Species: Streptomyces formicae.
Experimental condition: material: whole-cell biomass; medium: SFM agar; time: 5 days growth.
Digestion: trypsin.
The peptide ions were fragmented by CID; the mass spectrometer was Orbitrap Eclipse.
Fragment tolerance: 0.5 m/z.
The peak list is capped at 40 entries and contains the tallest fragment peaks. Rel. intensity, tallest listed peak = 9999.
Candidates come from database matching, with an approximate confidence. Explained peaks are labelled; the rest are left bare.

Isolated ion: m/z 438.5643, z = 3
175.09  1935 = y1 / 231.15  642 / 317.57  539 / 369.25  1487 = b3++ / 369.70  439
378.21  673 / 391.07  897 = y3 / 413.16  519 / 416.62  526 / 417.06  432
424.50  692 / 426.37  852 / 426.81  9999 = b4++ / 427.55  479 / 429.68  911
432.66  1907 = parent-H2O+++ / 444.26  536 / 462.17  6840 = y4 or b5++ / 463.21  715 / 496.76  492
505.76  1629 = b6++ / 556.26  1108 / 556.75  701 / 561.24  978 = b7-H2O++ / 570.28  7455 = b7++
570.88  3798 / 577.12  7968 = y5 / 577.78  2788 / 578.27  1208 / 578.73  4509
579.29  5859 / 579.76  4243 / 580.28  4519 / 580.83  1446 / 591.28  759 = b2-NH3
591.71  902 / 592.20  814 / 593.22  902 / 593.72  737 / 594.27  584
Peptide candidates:
1. (tmtpro)-RFEDASER, 99%
Chemical formula: C49[13C]7H89N15[15N]2O19 | Monoisotopic mass: 1312.6696 Da | Precursor error: +1.1 ppm | Share of listed intensity explained: 50% | Bond coverage: 5 of 7 | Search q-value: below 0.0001 | Protein match: Desferrioxamine E transporter (KY5_2920, A0A291Q8Q3) | Position in protein: 207-214 | Species: Streptomyces formicae